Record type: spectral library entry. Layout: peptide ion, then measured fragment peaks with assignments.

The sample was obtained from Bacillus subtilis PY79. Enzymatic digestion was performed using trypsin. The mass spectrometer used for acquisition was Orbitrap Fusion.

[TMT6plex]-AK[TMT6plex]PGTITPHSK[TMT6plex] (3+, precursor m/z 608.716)
(110.072, 8) <immonium H> | (150.095, 4) | (150.117, 4) | (150.149, 1) | (159.134, 2) |
(166.061, 3) | (176.160, 4) | (178.232, 5) | (188.160, 4) | (207.125, 4) <internal PH-CO> |
(225.099, 2) <internal HS> | (229.168, 1) | (230.171, 35) <intact tag> | (235.120, 12) <internal PH> | (248.181, 14) |
(259.269, 100) | (273.213, 3) <a1> | (291.682, 7) <y3-H2O 2+> | (301.208, 6) <b1> | (304.208, 1) |
(305.183, 1) | (305.680, 4) | (313.244, 1) | (315.265, 3) | (318.234, 2) |
(322.152, 2) <internal PHS> | (376.277, 14) <y1> | (392.777, 1) | (429.303, 2) | (438.843, 1) |
(443.242, 1) | (445.299, 4) <y2-H2O> | (456.797, 1) | (463.309, 49) <y2> | (473.295, 2) |
(473.340, 1) | (477.830, 3) | (490.838, 2) | (491.829, 1) | (501.338, 9) |
(504.836, 2) <b6-H2O 2+> | (513.344, 2) | (522.275, 2) | (539.294, 3) | (582.360, 2) <y3-H2O> |
(588.037, 2) | (600.369, 50) <y3> | (610.355, 2) | (611.353, 5) | (613.389, 1) <internal K[TMT6plex]PGT> |
(630.472, 16) <a2> | (658.467, 29) <b2> | (679.411, 7) <y4-H2O> | (697.421, 70) <y4> | (724.939, 1) <b10 2+> |
(728.466, 1) | (754.436, 2) | (755.458, 2) | (797.989, 2) | (798.471, 10) <y5> |
(811.498, 2) | (811.996, 5) | (812.543, 6) <b4> | (840.557, 2) | (869.552, 15) |
(885.593, 25) <a5> | (895.575, 4) <b5-H2O> | (911.552, 2) <y6> | (913.590, 57) <b5> | (925.587, 1) |
(926.588, 3) | (941.601, 2) | (952.583, 1) | (969.597, 2) | (970.595, 6) |
(998.677, 51) <a6> | (1009.546, 3) | (1026.672, 45) <b6> | (1055.698, 2) | (1079.579, 5) |
(1083.708, 20) | (1099.724, 17) <a7> | (1109.708, 15) <b7-H2O> | (1127.720, 56) <b7> | (1166.673, 16) <y9> |
(1309.741, 1) | (1333.838, 6) <a9> | (1361.832, 9) <b9> | (1466.842, 1) | (1466.874, 3) |
(1490.868, 1) | (1492.846, 1) | (1507.884, 5) | (1509.876, 8) | (1523.926, 6) <y10> |
(1648.993, 14) | (1666.004, 42) | (1780.109, 14) | (1806.124, 16) | (1824.135, 75) <p>
Conf.: 99%

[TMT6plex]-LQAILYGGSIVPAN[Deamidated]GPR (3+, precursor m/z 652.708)
(110.072, 1) | (119.049, 2) | (136.076, 38) <immonium Y> | (141.103, 2) <internal PA-CO> | (155.118, 2) |
(169.098, 1) <internal PA> | (173.129, 2) <internal SI-CO> | (175.119, 8) <y1> | (181.098, 1) | (184.072, 2) <internal GGS-H2O> |
(193.098, 1) <internal YG-CO> | (201.124, 1) <internal SI> | (202.083, 1) <internal GGS> | (212.140, 3) | (221.093, 5) <internal YG> |
(230.171, 9) <intact tag> | (240.135, 2) | (248.182, 3) | (249.160, 3) <internal LY-CO> | (255.146, 4) <y2-NH3> |
(259.267, 13) | (269.162, 3) | (271.679, 1) | (272.173, 2) <y2> | (273.157, 1) |
(277.155, 2) <internal LY> | (278.114, 3) <internal YGG> | (284.125, 1) <internal PAN[Deamidated]> | (287.172, 2) | (295.141, 1) |
(297.157, 2) | (311.184, 2) <y3-H2O> | (312.168, 6) <y3-NH3> | (315.167, 2) <internal GGSI> | (315.260, 3) <a1> |
(329.194, 93) <y3> | (334.177, 1) <internal LYG> | (341.147, 2) <internal PAN[Deamidated]G> | (343.255, 8) <b1> | (347.136, 6) |
(360.282, 1) | (365.146, 1) <internal YGGS> | (376.277, 2) | (398.216, 3) | (409.184, 1) |
(426.211, 2) <y4-H2O> | (427.195, 6) <y4-NH3> | (432.225, 1) | (443.319, 2) <a2> | (444.221, 25) <y4> |
(455.226, 2) | (460.221, 1) | (471.314, 26) <b2> | (514.357, 10) <a3> | (515.259, 9) <y5> |
(534.270, 1) | (542.352, 71) <b3> | (552.280, 2) | (578.261, 1) | (594.301, 2) |
(595.287, 4) <y6-NH3> | (612.312, 63) <y6> | (627.441, 15) <a4> | (655.436, 100) <b4> | (666.415, 1) |
(694.362, 1) | (711.380, 26) <y7> | (724.530, 1) | (740.526, 4) <a5> | (768.520, 90) <b5> |
(800.473, 2) | (824.465, 7) <y8> | (903.588, 2) <a6> | (911.497, 5) <y9> | (931.583, 16) <b6> |
(968.518, 6) <y10> | (988.605, 10) <b7> | (1007.527, 2) <y11-H2O> | (1025.539, 14) <y11> | (1045.626, 8) <b8> |
(1104.663, 5) <a9> | (1114.647, 22) <b9-H2O> | (1132.658, 12) <b9> | (1157.734, 3) | (1188.601, 5) <y12> |
(1227.732, 1) <b10-H2O> | (1276.806, 6)
Conf.: 99%

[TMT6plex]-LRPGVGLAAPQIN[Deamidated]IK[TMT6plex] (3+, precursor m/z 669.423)
(101.071, 4) <immonium Q> | (110.072, 22) | (115.087, 7) | (120.081, 9) | (136.076, 4) |
(141.103, 3) | (169.098, 5) | (175.120, 2) | (176.160, 3) | (178.234, 3) |
(188.160, 3) | (197.129, 2) | (201.124, 2) | (225.099, 2) | (226.119, 16) |
(228.135, 2) | (230.171, 41) <intact tag> | (244.166, 3) | (248.182, 41) | (252.110, 2) |
(253.094, 2) | (259.267, 100) | (268.167, 2) | (270.146, 4) | (287.173, 5) |
(296.100, 3) | (311.147, 2) | (315.261, 3) <a1> | (339.204, 3) <internal PQI> | (343.256, 2) <b1> |
(376.277, 38) <y1> | (386.261, 4) | (395.241, 4) | (437.288, 2) | (454.231, 6) <internal PQIN[Deamidated]> |
(455.320, 2) | (457.335, 4) | (459.315, 5) | (472.810, 4) | (473.331, 6) |
(482.331, 3) <b2-NH3> | (487.311, 2) | (489.362, 32) <y2> | (496.832, 2) | (499.356, 4) <b2> |
(505.321, 2) | (523.346, 7) | (529.352, 2) | (571.332, 5) | (604.390, 30) <y3> |
(610.379, 20) | (636.403, 2) <b4-NH3> | (701.442, 3) | (717.474, 23) <y4> | (723.463, 3) |
(735.476, 2) <b5-NH3> | (772.407, 3) | (780.485, 4) | (792.497, 8) <b6-NH3> | (809.522, 10) <b6> |
(813.476, 2) | (827.522, 7) | (828.506, 8) <y5-NH3> | (841.471, 2) | (845.533, 8) <y5> |
(868.456, 7) | (894.613, 27) <a7> | (905.537, 2) | (905.578, 2) <b7-NH3> | (907.548, 2) |
(915.613, 3) | (922.607, 24) <b7> | (925.564, 7) <y6-NH3> | (942.586, 26) <y6> | (955.541, 3) |
(965.649, 39) <a8> | (976.609, 4) <b8-NH3> | (981.535, 2) | (983.549, 3) | (993.644, 55) <b8> |
(1036.686, 71) <a9> | (1047.656, 3) <b9-NH3> | (1052.574, 7) | (1064.682, 53) <b9> | (1071.592, 2) |
(1097.587, 4) | (1138.607, 2) | (1161.735, 5) <b10> | (1178.766, 6) | (1181.615, 10) |
(1261.800, 14) <a11> | (1283.670, 2) | (1289.791, 17) <b11> | (1318.679, 3) | (1360.772, 2) |
(1374.875, 2) | (1517.904, 13) <b13> | (1832.101, 2) | (1848.133, 13) | (1989.239, 3)
Conf.: 99%